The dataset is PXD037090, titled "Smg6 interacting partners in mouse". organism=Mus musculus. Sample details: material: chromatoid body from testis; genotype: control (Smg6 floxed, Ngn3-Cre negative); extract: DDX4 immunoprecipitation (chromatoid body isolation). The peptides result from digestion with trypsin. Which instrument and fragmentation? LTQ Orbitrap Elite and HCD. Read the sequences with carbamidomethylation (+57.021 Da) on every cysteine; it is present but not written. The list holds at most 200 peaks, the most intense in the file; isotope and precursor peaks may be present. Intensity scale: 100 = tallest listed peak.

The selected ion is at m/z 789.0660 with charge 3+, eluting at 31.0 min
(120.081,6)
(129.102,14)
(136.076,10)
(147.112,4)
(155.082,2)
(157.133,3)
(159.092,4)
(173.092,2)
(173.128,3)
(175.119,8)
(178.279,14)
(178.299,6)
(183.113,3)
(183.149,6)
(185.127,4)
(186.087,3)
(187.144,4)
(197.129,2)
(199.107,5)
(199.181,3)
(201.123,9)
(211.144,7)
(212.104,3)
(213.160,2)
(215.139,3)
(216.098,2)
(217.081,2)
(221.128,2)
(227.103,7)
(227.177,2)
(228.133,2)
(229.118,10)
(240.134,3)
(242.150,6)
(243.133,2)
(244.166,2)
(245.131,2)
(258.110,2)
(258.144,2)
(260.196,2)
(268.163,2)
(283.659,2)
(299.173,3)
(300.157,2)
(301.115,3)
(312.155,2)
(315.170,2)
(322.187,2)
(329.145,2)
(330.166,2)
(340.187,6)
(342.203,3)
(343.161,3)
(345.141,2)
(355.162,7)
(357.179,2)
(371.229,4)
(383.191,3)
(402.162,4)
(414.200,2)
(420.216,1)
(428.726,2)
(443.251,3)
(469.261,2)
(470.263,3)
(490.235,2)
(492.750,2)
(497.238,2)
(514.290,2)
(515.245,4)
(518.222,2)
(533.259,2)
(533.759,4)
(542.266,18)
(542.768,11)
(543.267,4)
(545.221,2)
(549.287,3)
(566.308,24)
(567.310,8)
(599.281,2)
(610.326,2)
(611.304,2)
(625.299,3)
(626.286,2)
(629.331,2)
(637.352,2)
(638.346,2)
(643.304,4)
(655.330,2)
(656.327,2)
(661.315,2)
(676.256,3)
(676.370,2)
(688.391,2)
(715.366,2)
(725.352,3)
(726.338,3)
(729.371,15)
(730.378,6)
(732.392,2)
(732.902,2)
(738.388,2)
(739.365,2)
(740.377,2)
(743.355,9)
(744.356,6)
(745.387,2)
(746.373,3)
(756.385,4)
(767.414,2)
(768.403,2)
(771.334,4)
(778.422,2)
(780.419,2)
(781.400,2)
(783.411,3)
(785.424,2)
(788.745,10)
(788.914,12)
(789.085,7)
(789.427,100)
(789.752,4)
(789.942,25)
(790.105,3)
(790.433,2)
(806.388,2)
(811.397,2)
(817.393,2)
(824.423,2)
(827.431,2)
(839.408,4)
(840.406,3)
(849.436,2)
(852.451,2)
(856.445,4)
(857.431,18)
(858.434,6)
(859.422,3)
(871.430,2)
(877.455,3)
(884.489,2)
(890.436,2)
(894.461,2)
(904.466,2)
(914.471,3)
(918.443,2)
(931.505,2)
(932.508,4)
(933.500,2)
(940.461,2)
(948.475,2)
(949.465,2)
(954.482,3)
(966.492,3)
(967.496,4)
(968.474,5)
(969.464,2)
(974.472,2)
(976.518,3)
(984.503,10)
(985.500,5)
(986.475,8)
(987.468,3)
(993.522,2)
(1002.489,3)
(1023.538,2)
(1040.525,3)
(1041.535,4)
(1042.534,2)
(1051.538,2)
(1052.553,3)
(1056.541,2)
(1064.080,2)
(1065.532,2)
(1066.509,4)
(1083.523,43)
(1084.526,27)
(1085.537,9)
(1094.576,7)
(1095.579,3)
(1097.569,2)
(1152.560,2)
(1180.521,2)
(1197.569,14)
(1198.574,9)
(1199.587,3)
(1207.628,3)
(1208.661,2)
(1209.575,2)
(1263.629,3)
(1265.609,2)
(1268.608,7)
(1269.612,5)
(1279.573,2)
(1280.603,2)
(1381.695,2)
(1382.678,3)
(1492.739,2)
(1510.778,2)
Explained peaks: y1+ +R = 175.119 | y2+ +F = 322.187 | y3+ +F = 469.261 | y4+ +P = 566.308 | y4++ = 283.659 | y5+ +Y = 729.371 | y6+ +Q = 857.431 | y7+ +E = 986.475 | y8+ +P = 1083.523 | y8++ = 542.266 | y9+ +N = 1197.569 | y9++ = 599.281 | y10+ +A = 1268.608 | y11+ +L = 1381.695 | b2+ +ID = 229.118 | b3+ +I = 342.203 | b4+ +T = 443.251 | b5+ +A = 514.290 | b7+ +ND = 743.355 | b8+ +I = 856.445 | b9+ +Q = 984.503 | b10+ +L = 1097.569 | y4-NH3+ = 549.287 | y7-H2O+ = 968.474 | y8-NH3+ = 1066.509 | y8-H2O++ = 533.259 | y8-NH3++ = 533.759 | y10-NH3++ = 626.286 | y12-NH3+ = 1492.739 | y12-H2O++ = 746.373 | b6-H2O+ = 610.326 | b6-NH3+ = 611.304 | b7-H2O+ = 725.352 | b7-NH3+ = 726.338 | b8-NH3+ = 839.408 | b9-H2O+ = 966.492 | a2+ = 201.123 | a7+ = 715.366 | internal TA-H2O = 155.082 | internal LA-CO = 157.133 | internal TA = 173.092 | internal LA = 185.127 | internal AN = 186.087 | internal IT-CO = 187.144 | internal IT-H2O = 197.129 | internal PE-CO = 199.107 | internal NP = 212.104 | internal IT = 215.139 | internal PE = 227.103 | internal IQ = 242.150 | internal EQ = 258.110 | internal LAN = 299.173 | internal AND = 301.115 | internal DIT-H2O = 312.155 | internal DIT = 330.166 | internal NDI = 343.161 | internal PEQ = 355.162 | internal DIQ = 357.179 | internal TAND = 402.162 | internal ANDI = 414.200 | internal DIQL = 470.263 | internal PEQY = 518.222 | imm. F = 120.081 | imm. Y = 136.076 | y8++ isotope = 542.768 | y8++ 2nd isotope = 543.267 | y4+ isotope = 567.310 | y5+ isotope = 730.378 | b7+ isotope = 744.356 | b8-NH3+ isotope = 840.406 | y6+ isotope = 858.434 | b9+ isotope = 985.500 | y8+ isotope = 1084.526 | y8+ 2nd isotope = 1085.537 | y9+ isotope = 1198.574 | y9+ 2nd isotope = 1199.587 | y10+ isotope = 1269.612
Likeliest peptide: IDITANDIQLANPEQYPFFR (prob. 99%)
Modified residues: none
Elemental formula: C108H161N27O33
Monoisotopic mass: 2364.1750 Da
Mass error: +0.5 ppm
Cleavages seen: 17 of 19
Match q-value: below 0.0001
Protein match: Protein disulfide-isomerase-like protein of the testis (Pdilt, Q9DAN1)
Position in protein: 442-461
Measured neutral mass: 2364.176 Da
Order not fixed by the main ion series: I1-D2, N6-D7